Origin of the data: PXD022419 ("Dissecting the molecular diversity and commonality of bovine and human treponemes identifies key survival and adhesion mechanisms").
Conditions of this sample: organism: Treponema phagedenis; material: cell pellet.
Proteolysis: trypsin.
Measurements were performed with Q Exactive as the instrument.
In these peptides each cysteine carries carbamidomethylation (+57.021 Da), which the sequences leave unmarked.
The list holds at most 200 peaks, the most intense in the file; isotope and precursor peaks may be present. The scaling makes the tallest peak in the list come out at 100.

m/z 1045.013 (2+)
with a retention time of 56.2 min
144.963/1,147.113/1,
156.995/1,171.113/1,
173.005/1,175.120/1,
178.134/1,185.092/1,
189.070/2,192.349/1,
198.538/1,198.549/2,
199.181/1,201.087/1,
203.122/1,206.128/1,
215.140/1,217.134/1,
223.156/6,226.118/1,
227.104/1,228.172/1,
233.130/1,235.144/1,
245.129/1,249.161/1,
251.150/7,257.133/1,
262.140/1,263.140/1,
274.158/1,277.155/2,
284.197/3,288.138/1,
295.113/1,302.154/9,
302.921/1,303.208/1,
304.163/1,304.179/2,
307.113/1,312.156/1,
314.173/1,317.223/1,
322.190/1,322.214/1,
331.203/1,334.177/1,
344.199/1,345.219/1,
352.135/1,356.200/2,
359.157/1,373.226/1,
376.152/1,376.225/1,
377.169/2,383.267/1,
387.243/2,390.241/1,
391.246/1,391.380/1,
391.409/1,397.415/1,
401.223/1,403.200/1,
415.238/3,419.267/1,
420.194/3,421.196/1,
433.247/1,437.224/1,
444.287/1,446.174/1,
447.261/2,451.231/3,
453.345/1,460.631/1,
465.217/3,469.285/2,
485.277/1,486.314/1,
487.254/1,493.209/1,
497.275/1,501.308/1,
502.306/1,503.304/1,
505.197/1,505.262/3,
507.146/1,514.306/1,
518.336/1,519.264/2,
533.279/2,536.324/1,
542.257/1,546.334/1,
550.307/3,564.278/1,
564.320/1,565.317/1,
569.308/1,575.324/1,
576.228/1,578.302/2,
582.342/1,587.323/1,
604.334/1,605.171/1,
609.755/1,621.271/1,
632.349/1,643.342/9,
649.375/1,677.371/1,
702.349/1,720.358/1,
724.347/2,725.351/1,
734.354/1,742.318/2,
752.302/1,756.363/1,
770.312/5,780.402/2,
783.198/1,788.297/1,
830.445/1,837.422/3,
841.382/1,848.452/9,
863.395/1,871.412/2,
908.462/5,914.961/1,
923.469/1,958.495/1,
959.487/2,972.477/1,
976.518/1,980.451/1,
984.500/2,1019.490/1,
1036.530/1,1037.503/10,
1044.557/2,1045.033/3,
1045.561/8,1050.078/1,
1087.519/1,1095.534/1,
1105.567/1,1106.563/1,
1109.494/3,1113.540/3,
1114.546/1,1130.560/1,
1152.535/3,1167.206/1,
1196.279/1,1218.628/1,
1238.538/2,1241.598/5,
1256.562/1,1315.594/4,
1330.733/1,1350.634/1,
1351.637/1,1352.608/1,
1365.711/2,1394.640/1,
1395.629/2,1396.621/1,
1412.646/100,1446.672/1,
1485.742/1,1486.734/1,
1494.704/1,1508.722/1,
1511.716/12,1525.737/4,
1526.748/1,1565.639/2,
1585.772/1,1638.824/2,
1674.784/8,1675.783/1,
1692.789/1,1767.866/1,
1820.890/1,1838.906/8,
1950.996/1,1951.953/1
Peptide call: MGLLYVPYDEAGHPIEER
Confidence: firm, 99%
PTMs: none
Matched intensity: 55%
Measured neutral mass: 2088.011 Da
Order not fixed by the main ion series: M1-G2, P14-E16
Assignments: {"175.120": "y1", "304.163": "y2", "643.342": "y5", "780.402": "y6", "837.422": "y7", "908.462": "y8", "1037.503": "y9", "1152.535": "y10", "1315.594": "y11", "1412.646": "y12", "1511.716": "y13", "756.363": "y13^2", "1674.784": "y14", "189.070": "b2", "302.154": "b3", "415.238": "b4", "578.302": "b5", "677.371": "b6", "1446.672": "b13", "1019.490": "y9-18", "1394.640": "y12-18", "1395.629": "y12-17", "274.158": "a3", "387.243": "a4", "550.307": "a5", "649.375": "a6", "171.113": "internal-GL", "201.087": "internal-EA", "235.144": "internal-YV-28", "249.161": "internal-LY-28", "263.140": "internal-YV", "277.155": "internal-LY", "284.197": "internal-GLL", "376.152": "internal-PYD", "376.225": "internal-LYV", "390.241": "internal-LLY", "447.261": "internal-GLLY", "505.197": "internal-PYDE", "576.228": "internal-PYDEA", "391.246": "internal-LLY isotope", "1396.621": "y12-17 isotope", "1675.783": "y14 isotope"}
Probable co-eluting peptide: HLAEICFLEQPFVKDDK (2+, m/z 1045.02): y1 147.113, b2 251.150, y2 262.140, b3 322.190, y3 377.169, b4 451.231, y4 505.262, y5 604.334, b6 724.347, y7 848.452, b7 871.412, y8 976.518, b8 984.500, b9 1113.540, b10 1241.598, y11 1365.711, y12 1525.737, y13 1638.824, y14 1767.866, y15 1838.906